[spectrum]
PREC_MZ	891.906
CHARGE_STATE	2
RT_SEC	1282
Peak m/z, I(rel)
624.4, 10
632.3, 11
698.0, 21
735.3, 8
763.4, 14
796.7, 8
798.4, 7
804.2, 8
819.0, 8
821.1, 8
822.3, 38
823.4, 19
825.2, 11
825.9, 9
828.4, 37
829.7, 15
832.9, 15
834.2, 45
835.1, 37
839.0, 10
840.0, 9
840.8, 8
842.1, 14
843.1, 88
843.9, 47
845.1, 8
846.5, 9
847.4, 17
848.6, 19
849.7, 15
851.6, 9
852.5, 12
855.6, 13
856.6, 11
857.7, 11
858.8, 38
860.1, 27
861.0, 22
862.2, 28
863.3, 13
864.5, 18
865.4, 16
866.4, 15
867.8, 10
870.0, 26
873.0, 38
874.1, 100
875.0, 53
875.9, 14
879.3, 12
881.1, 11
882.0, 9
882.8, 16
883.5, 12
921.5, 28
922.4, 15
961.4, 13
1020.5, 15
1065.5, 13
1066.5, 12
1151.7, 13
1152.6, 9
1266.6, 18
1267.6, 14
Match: DSADKDMVVSTQTEEK
Match probability: 99%
Other possibilities: none in contention
Formula: C71H119N19O32S; Intensity explained: 24%; Backbone bonds with an ion: 7 of 15; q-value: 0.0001; Protein match: Uncharacterized protein (CHLRE_07g352850v5, A8IUC3); Residues whose order the peaks leave open: D1-D4, T11-K16
Assignments:
822.3 → y7
862.2 → b8
921.5 → y8
698.0 → y12++
823.4 → y7 isotope
1266.6 → y11
882.8 → p-H2O++
922.4 → y8 isotope
1020.5 → y9
763.4 → b7
1267.6 → y11 isotope
961.4 → b9
863.3 → b8 isotope
1151.7 → y10
632.3 → b6
1152.6 → y10 isotope
735.3 → y6
804.2 → y7-H2O

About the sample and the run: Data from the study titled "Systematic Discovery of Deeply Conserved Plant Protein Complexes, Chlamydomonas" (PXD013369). Organism(s): Chlamydomonas reinhardtii. Recorded for this sample: run type: fraction series; material: whole cells; fraction: 50. Digestion enzyme: trypsin. Tandem mass spectra were obtained by CID. The fragment scans are low resolution (about ±0.5 m/z).